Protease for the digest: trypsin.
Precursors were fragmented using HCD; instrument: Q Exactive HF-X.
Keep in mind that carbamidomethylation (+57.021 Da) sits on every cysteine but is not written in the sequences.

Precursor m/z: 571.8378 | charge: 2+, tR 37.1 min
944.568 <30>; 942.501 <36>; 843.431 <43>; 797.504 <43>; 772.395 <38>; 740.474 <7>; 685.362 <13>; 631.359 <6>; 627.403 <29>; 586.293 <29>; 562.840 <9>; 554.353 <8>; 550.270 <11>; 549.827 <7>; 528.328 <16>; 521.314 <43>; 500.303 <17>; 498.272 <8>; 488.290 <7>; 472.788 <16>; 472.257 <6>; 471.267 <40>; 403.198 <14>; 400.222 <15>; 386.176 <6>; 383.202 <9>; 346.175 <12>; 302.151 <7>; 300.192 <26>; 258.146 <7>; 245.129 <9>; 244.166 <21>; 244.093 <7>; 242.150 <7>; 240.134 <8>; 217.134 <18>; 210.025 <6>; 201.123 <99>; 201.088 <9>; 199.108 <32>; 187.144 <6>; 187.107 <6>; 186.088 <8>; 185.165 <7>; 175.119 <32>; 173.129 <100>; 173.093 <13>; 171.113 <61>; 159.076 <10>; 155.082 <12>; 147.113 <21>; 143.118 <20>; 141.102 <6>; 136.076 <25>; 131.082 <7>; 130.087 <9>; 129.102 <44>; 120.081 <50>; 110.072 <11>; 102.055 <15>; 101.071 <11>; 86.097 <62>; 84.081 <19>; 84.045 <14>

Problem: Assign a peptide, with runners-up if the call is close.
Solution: TPFGIVQRPK 0.99

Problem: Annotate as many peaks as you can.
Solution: 86.10 = immonium L/I, 171.11 = a2, 120.08 = immonium F, 129.10 = y1-H2O, 521.31 = y9²⁺, 797.50 = y7, 199.11 = b2, 944.57 = y8, 244.17 = y2, 147.11 = y1, 84.08 = immonium K-NH3, 528.33 = y4, 472.79 = y8²⁺, 84.05 = immonium Q-NH3, 403.20 = b4, 346.18 = b3, 101.07 = immonium Q, 130.09 = y1-NH3, 498.27 = b5-H2O, 302.15 = internal-PFG, 740.47 = y6
Probable co-eluting peptide: TVVASVDAPGAR, charge 2, m/z 571.81; its peaks: 175.12 = y1, 201.12 = b2, 300.19 = b3, 471.27 = y5, 586.29 = y6, 685.36 = y7, 772.40 = y8, 843.43 = y9, 942.50 = y10